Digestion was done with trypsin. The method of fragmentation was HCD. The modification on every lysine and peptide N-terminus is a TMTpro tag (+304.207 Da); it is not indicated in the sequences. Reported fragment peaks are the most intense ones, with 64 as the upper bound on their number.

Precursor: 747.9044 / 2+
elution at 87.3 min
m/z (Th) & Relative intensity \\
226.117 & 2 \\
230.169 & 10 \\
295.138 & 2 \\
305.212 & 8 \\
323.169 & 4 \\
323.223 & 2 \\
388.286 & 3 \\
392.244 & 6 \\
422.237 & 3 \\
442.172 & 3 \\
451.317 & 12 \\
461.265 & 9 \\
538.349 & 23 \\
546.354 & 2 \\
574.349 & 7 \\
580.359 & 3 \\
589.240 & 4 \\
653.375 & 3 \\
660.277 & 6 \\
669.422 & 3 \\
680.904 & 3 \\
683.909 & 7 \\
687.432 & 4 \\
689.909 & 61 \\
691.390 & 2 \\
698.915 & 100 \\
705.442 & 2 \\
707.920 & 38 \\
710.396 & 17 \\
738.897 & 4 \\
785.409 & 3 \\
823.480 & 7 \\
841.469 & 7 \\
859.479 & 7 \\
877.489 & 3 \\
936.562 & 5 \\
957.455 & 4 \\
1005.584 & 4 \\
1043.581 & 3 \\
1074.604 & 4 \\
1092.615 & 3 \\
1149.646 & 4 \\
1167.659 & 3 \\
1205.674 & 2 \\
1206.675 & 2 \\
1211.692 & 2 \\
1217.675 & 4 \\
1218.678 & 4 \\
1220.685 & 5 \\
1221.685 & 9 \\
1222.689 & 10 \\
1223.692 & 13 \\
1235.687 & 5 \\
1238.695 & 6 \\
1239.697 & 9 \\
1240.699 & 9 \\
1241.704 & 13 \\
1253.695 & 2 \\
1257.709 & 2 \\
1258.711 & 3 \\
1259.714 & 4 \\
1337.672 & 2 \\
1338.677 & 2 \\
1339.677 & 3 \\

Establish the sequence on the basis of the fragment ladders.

Precursor record: m/z 747.9044 | charge 2+ | neutral mass 1493.794 Da.

y ions, from the C-terminus, starting at water plus a proton (19.018):
y1 451.317: +432.299 = K(+304.21)
y2 538.349: +87.032 = S
y3 653.375: +115.026 = D
y4 710.396: +57.021 = G
y5 823.480: +113.084 = L/I
y6 936.562: +113.082 = L/I
From the last y ion up to MH+: 558.24 = residues left unassigned

Reading the b ions from the N-terminus, with a proton (1.007) as the start:
b1 392.244: +391.237 = S with the terminal +304.21
b 785.409: +393.165 = residues left unassigned
b 957.455: +172.046 = possibly D + G (order not shown)
MH+ less water exceeds the last b ion by 519.34, corresponding to possibly K(+304.21) + S (order not shown)

b 392.244 plus y 936.562 differs from the neutral mass plus two protons by 167.00 = S(+79.97)

It matches SS[+79.9663]LLGDSK, which is 1493.799 Da by calculation. These steps cannot tell L from I.

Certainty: 98%
Fragment matches: [(305.212, "tag ion"), (392.244, "b1"), (451.317, "y1"), (461.265, "b2-H3PO4"), (538.349, "y2"), (574.349, "b3-H3PO4"), (653.375, "y3"), (687.432, "b4-H3PO4"), (698.915, "prec-H3PO4^2"), (710.396, "y4"), (738.897, "prec-H2O^2"), (785.409, "b4"), (823.480, "y5"), (859.479, "b6-H3PO4"), (936.562, "y6"), (957.455, "b6"), (1005.584, "y7-H3PO4")]